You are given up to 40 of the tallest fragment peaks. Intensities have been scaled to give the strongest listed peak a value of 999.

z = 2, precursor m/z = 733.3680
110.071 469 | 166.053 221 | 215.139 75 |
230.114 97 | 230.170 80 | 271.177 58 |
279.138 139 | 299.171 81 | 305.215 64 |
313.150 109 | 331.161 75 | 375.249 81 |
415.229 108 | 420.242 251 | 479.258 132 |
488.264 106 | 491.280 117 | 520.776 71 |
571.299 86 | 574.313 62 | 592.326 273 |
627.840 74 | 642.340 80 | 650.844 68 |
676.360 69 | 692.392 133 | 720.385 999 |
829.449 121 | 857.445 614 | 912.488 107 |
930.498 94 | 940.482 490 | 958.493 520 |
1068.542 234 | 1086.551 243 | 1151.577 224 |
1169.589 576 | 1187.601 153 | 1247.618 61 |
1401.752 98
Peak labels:
166.053 y(1) +M(ox)
279.138 y(2) +L
420.242 b(1) +(tmtpro)-D
491.280 b(2) +A
592.326 b(3) +T
720.385 b(4) +Q
857.445 b(5) +H
958.493 b(6) +T
1086.551 b(7) +Q
1187.601 b(8) +T
650.844 b(9) 2+ +L
215.139 y(2)-CH4SO
574.313 b(3)-H2O
940.482 b(6)-H2O
1068.542 b(7)-H2O
1169.589 b(8)-H2O
692.392 a(4)
829.449 a(5)
930.498 a(6)
230.114 internal TQ
313.150 internal TQT-H2O
331.161 internal TQT
110.071 imm. H
305.215 tag ion
Match: (tmtpro)-DATQHTQTLM(ox)
How sure: firm
Theoretical neutral mass: 1464.7203 Da; Mass error: +0.8 ppm; Intensity explained: 80%; Bond coverage: 9 of 9; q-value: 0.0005; From protein: Peroxisomal acyl-coenzyme A oxidase 2 (Acox2, Q9QXD1); Protein's organism: Mus musculus; Peptide ends: one end was not made by the enzyme; Stretches of unproven order: none

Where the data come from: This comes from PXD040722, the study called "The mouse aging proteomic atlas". The specimen is from Mus musculus. Proteomic atlas of aging across eight mouse tissues (aorta, brain, heart, kidney, liver, lung, gastrocnemius muscle, abdominal skin) from male mice aged 6, 15, 24 and 30 months, with 4 biological replicates per age. Whole-tissue lysates and, for five tissues, a low-soluble protein-enriched fraction were analysed with TMT16plex labelling, so each multiplexed run combines all ages. Recorded for this sample: strain: C57BL/6J; genotype: wild type; mixed in run: ages 6, 15, 24 and 30 months. Protease for the digest: trypsin. The instrument used was Orbitrap Fusion Lumos.